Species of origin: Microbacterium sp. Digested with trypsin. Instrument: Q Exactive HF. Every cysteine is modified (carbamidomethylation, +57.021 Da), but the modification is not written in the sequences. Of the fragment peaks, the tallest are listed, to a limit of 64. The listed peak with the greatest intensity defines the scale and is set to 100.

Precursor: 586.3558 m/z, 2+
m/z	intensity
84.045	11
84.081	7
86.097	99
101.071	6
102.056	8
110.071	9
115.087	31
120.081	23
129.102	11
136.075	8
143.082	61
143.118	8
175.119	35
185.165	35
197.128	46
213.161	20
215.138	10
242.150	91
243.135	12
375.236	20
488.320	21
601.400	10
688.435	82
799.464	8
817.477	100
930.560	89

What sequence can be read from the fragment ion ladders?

The precursor ion at m/z 586.3558 carries charge 2+, so its neutral mass is 1170.697 Da.

Series: y; read from: C-terminus; start: water plus a proton (19.018):
y1 175.119: +156.101 = R
y3 375.236: +200.117 = tentatively L/I + S, or T + V, order unknown
y4 488.320: +113.084 = L/I
y5 601.400: +113.080 = L/I
y6 688.435: +87.035 = S
y7 817.477: +129.042 = E
y8 930.560: +113.083 = L/I
From the end of the y ladder to the whole peptide (MH+): 241.14 = tentatively L/I + Q, order unknown

b ions, from the N-terminus, starting at a proton (1.007):
b2 143.082: +142.075 = possibly A + A
b3 242.150: +99.068 = V

Partial sequence: [142.075]VLESLL[200.117]R. Read L as L or I.

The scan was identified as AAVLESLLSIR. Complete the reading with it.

142.075 = AA (calculated 142.074)
200.117 = SI (calculated 200.116)
Whole peptide: calculated 1170.697 Da, measured 1170.697.

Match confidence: confident
Assigned peaks: 84.045 [imm E-H2O]; 86.097 [imm L/I]; 102.056 [imm E]; 115.087 [a2]; 143.082 [b2]; 175.119 [y1]; 185.165 [int. VL-CO]; 213.161 [int. VL]; 215.138 [int. LE-CO]; 242.150 [b3]; 243.135 [int. LE]; 375.236 [y3]; 488.320 [y4]; 601.400 [y5]; 688.435 [y6]; 799.464 [y7-H2O]; 817.477 [y7]; 930.560 [y8]